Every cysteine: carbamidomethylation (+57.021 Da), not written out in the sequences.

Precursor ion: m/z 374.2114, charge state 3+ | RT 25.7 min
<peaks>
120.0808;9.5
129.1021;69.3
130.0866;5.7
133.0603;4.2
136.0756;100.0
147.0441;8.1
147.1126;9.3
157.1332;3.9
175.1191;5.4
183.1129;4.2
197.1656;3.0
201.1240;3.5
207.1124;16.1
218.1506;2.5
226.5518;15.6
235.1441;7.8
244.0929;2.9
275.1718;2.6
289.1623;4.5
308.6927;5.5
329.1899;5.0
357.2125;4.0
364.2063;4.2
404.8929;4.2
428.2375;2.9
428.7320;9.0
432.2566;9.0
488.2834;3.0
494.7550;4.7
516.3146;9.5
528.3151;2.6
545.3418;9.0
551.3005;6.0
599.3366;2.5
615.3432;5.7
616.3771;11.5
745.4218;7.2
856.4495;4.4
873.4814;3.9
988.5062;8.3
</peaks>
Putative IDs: {"M(ox)KAIILCAGK": "60%"}
Observed mass: 1119.612 Da
Matched peaks:
129.10: y(1)-H2O
130.09: y(1)-NH3
147.11: y(1)
275.17: y(3)

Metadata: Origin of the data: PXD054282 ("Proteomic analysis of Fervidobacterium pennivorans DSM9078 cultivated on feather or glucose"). The sample was taken from Fervidobacterium pennivorans DSM 9078. The sample: strain: DSM 9078; genome: CP003260. Proteolysis: trypsin. The mass spectrometer was Orbitrap Exploris 480.